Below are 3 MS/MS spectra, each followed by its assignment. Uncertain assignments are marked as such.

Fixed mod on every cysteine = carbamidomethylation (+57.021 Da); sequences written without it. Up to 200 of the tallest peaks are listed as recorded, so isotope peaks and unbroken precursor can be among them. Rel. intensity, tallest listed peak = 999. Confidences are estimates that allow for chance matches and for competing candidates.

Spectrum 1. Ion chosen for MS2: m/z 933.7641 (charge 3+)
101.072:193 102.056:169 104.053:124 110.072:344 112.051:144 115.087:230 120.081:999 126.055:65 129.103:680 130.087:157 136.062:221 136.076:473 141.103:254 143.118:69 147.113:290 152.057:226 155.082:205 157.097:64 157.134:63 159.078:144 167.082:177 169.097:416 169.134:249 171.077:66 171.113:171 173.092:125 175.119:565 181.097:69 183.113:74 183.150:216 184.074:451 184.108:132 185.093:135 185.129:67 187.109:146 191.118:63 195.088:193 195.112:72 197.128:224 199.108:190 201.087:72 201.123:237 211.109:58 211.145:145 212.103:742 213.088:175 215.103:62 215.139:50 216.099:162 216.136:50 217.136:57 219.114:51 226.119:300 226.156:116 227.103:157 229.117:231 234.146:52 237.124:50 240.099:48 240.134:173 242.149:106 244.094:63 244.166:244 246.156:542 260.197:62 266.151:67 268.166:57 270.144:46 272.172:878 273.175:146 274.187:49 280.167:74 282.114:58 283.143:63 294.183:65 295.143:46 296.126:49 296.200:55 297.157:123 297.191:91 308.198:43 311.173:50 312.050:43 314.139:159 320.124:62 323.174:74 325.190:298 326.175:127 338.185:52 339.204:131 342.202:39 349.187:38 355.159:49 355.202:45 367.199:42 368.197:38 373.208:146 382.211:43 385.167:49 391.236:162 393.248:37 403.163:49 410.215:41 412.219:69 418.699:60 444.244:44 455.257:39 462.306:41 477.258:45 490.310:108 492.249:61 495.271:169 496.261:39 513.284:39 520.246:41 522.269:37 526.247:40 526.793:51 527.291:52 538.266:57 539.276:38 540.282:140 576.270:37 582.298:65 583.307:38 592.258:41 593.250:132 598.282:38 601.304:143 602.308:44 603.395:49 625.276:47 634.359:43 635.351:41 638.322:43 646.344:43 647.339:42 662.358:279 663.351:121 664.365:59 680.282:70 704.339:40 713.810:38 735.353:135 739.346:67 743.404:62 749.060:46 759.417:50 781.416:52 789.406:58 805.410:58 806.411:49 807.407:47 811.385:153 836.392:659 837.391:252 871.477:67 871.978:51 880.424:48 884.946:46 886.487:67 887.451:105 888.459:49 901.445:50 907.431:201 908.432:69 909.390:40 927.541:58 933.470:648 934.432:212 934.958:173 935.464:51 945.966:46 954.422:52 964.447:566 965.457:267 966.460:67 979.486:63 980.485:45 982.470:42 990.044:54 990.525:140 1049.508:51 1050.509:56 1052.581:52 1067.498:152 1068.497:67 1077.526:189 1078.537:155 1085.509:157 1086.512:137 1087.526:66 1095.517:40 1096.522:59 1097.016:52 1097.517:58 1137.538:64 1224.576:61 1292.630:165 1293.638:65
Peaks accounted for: {"101.07": "immonium Q", "104.05": "immonium M", "110.07": "immonium H", "136.08": "immonium Y", "175.12": "y(1)", "181.10": "y(3)²⁺", "195.09": "b(2)", "216.10": "y(4)-NH3²⁺", "226.12": "int. GAP", "242.15": "int. LGA", "246.16": "y(2)", "325.19": "int. IPN", "339.20": "int. LGAP", "410.22": "b(4)", "412.22": "int. PNIS", "418.70": "y(8)²⁺", "539.28": "y(11)²⁺", "540.28": "int. PNISQ", "576.27": "y(6)", "739.35": "y(7)", "836.39": "y(8)", "837.39": "y(8) 13C", "907.43": "y(9)", "908.43": "y(9) 13C", "964.45": "y(10)", "965.46": "y(10) 13C", "966.46": "y(10) 13C2", "982.47": "b(19)²⁺", "1077.53": "y(11)", "1078.54": "y(11) 13C", "1085.51": "b(11)-H3PO4", "1086.51": "b(11)-H3PO4 13C", "1292.63": "y(13)", "1293.64": "y(13) 13C"}
Assignment: GHSKSMSTSS(ph)IPNISQLGAPYGASDAR
ID confidence: 20%
Other candidates: GHSKS(ph)MSTSSIPNISQLGAPYGASDAR, 20%; GHS(ph)KSMSTSSIPNISQLGAPYGASDAR, 20%; GHSKSMS(ph)TSSIPNISQLGAPYGASDAR, 15%
Positional isomers that this scan does not fully resolve.
Measured neutral mass: 2798.270 Da

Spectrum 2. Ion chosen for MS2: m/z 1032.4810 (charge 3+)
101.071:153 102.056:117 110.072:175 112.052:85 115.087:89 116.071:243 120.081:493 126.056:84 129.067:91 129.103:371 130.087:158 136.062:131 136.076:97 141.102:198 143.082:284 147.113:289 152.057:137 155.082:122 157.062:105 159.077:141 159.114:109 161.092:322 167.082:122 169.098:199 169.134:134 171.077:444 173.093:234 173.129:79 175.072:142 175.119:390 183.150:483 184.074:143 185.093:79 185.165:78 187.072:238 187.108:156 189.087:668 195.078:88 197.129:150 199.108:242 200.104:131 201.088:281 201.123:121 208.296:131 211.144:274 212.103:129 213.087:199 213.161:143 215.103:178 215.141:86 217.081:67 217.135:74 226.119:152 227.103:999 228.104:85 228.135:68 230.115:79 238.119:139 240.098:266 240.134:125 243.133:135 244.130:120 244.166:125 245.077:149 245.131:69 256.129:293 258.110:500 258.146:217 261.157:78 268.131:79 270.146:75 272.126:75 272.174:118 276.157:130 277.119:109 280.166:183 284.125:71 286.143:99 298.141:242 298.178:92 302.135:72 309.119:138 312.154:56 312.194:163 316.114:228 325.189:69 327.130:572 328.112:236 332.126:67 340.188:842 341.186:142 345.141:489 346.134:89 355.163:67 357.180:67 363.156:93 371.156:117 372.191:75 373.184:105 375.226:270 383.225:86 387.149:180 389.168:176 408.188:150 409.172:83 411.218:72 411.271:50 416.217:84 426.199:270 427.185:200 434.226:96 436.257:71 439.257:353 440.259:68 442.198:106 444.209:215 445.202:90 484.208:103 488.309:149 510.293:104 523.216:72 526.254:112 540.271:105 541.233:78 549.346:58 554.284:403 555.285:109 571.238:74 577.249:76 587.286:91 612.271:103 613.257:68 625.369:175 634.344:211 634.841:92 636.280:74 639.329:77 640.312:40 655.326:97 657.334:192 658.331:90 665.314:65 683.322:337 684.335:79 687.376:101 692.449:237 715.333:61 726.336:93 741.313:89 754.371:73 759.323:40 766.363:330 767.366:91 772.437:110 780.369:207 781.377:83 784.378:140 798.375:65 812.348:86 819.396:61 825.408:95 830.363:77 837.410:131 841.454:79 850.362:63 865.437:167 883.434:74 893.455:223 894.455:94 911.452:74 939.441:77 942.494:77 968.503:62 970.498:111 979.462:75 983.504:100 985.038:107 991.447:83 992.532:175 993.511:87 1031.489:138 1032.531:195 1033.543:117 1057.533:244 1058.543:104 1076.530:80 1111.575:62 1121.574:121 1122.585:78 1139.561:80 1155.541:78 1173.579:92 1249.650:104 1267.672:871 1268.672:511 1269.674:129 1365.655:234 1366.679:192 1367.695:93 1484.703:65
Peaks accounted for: {"102.06": "immonium E", "110.07": "immonium H", "120.08": "immonium F", "129.10": "y(1)-H2O", "130.09": "y(1)-NH3", "147.11": "y(1)", "161.09": "a(2)", "171.08": "b(2)-H2O", "189.09": "b(2)", "258.11": "b(3)-H2O", "258.15": "y(2)-H2O", "272.13": "int. AEA", "276.16": "y(2)", "280.17": "int. TVP-H2O", "284.13": "int. SVD-H2O", "286.14": "int. VDA", "298.14": "int. EAP", "298.18": "int. TVP", "302.14": "int. SVD", "316.11": "int. DAE", "340.19": "int. PEI", "345.14": "b(4)-H2O", "363.16": "b(4)", "375.23": "y(3)", "387.15": "int. DAEA", "389.17": "int. SSVD", "427.19": "int. EAPE", "439.26": "int. PEIV", "440.26": "int. PEIV 13C", "444.21": "b(5)-H2O", "488.31": "y(4)", "554.28": "int. PEIVD", "555.29": "int. PEIVD 13C", "577.25": "b(6)", "625.37": "y(5)", "634.34": "y(11)-H3PO4²⁺", "634.84": "y(11)-H3PO4²⁺ 13C", "683.32": "y(11)²⁺", "759.32": "b(8)-H2O", "772.44": "y(6)", "830.36": "b(9)-H2O", "841.45": "y(7)-H3PO4", "939.44": "y(7)", "970.50": "y(8)-H3PO4", "1057.53": "y(9)-H3PO4", "1058.54": "y(9)-H3PO4 13C", "1267.67": "y(11)-H3PO4", "1268.67": "y(11)-H3PO4 13C", "1269.67": "y(11)-H3PO4 13C2", "1365.66": "y(11)"}
Assignment: STSSVDAEAPEIVDETVPLSES(ph)FHIVEK
ID confidence: 55%
Other candidates: STSSVDAEAPEIVDETVPLS(ph)ESFHIVEK, 35%
Positional isomers that this scan does not fully resolve.
Protein's organism: Neurospora crassa | Measured neutral mass: 3094.421 Da

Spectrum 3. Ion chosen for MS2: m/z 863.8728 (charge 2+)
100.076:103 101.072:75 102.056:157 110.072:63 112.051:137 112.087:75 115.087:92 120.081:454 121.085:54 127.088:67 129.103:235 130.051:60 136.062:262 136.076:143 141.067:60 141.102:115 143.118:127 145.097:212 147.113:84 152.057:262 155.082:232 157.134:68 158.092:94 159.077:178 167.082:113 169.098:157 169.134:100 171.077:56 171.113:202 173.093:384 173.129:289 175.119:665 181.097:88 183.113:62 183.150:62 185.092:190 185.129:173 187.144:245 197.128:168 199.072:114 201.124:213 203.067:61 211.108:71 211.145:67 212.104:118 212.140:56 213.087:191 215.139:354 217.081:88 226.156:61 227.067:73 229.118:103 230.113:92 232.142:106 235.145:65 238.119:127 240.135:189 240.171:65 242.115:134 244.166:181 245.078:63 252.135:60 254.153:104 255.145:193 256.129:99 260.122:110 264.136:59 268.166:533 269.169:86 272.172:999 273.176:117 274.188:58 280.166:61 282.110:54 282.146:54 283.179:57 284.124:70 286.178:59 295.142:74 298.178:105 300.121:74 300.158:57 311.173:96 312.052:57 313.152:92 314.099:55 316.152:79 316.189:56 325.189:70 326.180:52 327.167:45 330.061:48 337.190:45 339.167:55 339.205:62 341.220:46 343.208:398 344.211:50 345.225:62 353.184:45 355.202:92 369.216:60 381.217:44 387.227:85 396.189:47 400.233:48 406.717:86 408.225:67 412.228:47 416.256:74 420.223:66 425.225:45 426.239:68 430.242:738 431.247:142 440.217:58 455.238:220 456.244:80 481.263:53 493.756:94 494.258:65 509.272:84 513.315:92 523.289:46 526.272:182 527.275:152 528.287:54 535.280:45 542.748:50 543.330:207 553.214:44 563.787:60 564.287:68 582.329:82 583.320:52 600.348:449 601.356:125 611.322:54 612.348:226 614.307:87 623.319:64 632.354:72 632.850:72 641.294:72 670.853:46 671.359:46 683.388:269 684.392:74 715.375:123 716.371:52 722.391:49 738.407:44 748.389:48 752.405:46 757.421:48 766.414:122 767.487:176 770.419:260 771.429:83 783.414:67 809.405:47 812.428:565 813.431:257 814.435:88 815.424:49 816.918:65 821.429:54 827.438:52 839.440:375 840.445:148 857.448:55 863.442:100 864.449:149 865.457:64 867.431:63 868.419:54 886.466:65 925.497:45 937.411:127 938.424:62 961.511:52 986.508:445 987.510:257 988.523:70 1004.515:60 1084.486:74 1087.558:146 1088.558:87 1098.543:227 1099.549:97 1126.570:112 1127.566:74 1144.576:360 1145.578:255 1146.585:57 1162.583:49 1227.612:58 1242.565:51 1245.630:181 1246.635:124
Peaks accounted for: {"112.09": "immonium R-NH3", "120.08": "immonium F", "121.09": "immonium F 13C", "145.10": "a(2)", "155.08": "b(2)-H2O", "158.09": "y(1)-NH3", "173.09": "b(2)", "175.12": "y(1)", "238.12": "int. SAP-H2O", "255.15": "y(2)-NH3", "256.13": "int. SAP", "268.17": "b(3)-H2O", "269.17": "b(3)-H2O 13C", "272.17": "y(2)", "273.18": "y(2) 13C", "286.18": "b(3)", "298.18": "int. TLT-H2O", "316.19": "int. TLT", "326.18": "y(3)-NH3", "343.21": "y(3)", "344.21": "y(3) 13C", "369.22": "b(4)-H2O", "387.23": "b(4)", "412.23": "y(4)-H2O", "426.24": "b(5)-H2O", "430.24": "y(4)", "431.25": "y(4) 13C", "542.75": "y(10)-H3PO4²⁺", "543.33": "y(5)", "612.35": "y(6)-H3PO4", "683.39": "y(7)-H3PO4", "684.39": "y(7)-H3PO4 13C", "770.42": "y(8)-H3PO4", "771.43": "y(8)-H3PO4 13C", "937.41": "y(9)-H3PO4", "1084.49": "y(10)-H3PO4", "1242.57": "y(12)-H3PO4"}
Assignment: ATLTGTFS(ph)SAS(ph)ISAPR
ID confidence: 90%
Molecular formula: C67H113N19O30P2 | Protein's organism: Neurospora crassa | Measured neutral mass: 1725.731 Da

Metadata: The biological material was derived from Neurospora crassa. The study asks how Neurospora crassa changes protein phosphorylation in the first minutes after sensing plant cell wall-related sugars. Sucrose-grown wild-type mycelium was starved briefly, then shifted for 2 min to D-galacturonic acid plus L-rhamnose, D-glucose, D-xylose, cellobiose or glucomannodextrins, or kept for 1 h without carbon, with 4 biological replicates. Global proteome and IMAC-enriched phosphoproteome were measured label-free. Proteolysis was carried out with trypsin. MS/MS acquired on Q Exactive.